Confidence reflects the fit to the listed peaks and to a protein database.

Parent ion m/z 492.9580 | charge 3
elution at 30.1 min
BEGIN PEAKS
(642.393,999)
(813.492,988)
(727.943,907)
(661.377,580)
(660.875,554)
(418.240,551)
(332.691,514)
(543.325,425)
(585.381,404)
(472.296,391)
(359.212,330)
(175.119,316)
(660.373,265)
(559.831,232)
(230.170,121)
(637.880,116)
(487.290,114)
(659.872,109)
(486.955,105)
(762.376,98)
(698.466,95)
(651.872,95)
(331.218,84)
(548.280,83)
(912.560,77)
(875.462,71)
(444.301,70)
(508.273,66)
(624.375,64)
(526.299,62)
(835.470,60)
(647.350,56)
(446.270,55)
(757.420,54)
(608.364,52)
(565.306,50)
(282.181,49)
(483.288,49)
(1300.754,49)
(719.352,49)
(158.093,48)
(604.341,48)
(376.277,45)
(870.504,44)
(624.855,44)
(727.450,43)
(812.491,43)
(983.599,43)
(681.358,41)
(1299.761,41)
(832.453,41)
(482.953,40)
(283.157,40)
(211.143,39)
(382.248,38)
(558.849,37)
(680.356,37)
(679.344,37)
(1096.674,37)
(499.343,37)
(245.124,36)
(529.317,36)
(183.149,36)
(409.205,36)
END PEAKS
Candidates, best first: no confident match
Measured neutral mass: 1475.852 Da

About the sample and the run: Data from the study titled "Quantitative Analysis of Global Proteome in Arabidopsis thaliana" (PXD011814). Sample organism: Arabidopsis thaliana. Sample details: material: seedling. Proteins were proteolysed with trypsin. Instrument: Q Exactive; fragmentation: HCD.